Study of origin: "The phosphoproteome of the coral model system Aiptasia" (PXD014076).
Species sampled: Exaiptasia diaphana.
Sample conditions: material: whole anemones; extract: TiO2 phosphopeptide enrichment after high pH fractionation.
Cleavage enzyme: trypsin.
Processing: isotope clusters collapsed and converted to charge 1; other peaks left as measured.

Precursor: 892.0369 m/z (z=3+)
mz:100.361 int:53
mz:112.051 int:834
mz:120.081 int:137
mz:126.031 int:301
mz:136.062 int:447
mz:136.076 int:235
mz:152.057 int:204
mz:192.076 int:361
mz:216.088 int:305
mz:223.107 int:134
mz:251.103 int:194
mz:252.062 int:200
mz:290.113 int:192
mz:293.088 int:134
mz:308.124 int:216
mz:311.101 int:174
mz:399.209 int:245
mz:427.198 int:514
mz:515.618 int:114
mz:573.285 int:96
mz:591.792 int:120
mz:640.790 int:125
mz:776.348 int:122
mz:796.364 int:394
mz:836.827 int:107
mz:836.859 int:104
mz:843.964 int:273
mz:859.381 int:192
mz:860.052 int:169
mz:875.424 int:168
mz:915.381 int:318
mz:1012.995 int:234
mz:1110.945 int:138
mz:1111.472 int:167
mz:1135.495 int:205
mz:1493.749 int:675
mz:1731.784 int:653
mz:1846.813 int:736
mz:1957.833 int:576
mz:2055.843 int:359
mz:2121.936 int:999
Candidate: YSGFFQDGT(ph)PLTGSRAS(ph)DLDHSR (low); else YSGFFQDGT(ph)PLTGS(ph)RASDLDHSR (very low); else YSGFFQDGT(ph)PLT(ph)GSRASDLDHSR (very low)
Neutral mass: 2673.089 Da
Peak identities, taking the likeliest candidate: Imm-F 120.081 | Imm-Y 136.076 | a2 223.107 | b2 251.103 | b3-H2O 290.113 | b3 308.124 | y3 399.209 | y14++ 796.364 | precursor-H3PO4+++ 859.381 | y16++ 915.381 | y14-H3PO4 1493.749 | y16-H3PO4 1731.784 | y17-H3PO4 1846.813 | y19-H3PO4 2121.936